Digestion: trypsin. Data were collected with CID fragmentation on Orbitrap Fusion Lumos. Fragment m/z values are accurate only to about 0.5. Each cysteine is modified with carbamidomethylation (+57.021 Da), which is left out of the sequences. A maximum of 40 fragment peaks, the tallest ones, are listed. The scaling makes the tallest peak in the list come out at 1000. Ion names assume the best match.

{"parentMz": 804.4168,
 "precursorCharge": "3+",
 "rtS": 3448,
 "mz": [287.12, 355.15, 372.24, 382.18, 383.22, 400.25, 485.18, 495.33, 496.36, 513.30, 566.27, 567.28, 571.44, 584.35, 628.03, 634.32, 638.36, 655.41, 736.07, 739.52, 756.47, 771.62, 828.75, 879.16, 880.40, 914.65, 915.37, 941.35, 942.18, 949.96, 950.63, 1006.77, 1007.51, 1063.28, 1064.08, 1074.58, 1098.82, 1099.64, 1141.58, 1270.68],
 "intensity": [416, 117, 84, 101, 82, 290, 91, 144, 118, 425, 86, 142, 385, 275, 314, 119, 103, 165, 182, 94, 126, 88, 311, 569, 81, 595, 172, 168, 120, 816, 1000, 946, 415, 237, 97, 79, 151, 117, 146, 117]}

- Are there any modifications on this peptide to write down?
  Negative.

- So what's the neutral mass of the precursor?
  In daltons, 2410.229, from (m/z − 1.00728) × 3.

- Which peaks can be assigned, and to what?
  b3 at 287.12, y3-NH3 or a4 at 372.24, b4-H2O at 382.18, b4 at 400.25, b5-H2O at 495.33, b5 at 513.30, b6-H2O at 566.27, b6-NH3 at 567.28, y10²⁺ at 571.44, b6 at 584.35, y11²⁺ at 628.03, b7-NH3 at 638.36, b7 at 655.41, y13²⁺ at 736.07, b8 at 756.47, y14²⁺ at 771.62, y15²⁺ at 828.75, y16²⁺ at 879.16, y17²⁺ at 914.65, y18²⁺ at 949.96, y19²⁺ at 1006.77, y20²⁺ at 1063.28, y21²⁺ at 1098.82, y10 at 1141.58, b13 at 1270.68

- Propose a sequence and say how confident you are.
  #1 TNALIAATNATDIPNDHFAALTR (high, 99%)

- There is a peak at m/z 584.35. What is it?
  The peak at m/z 584.35 is b6: the first 6 residues (TNALIA), charge 1+.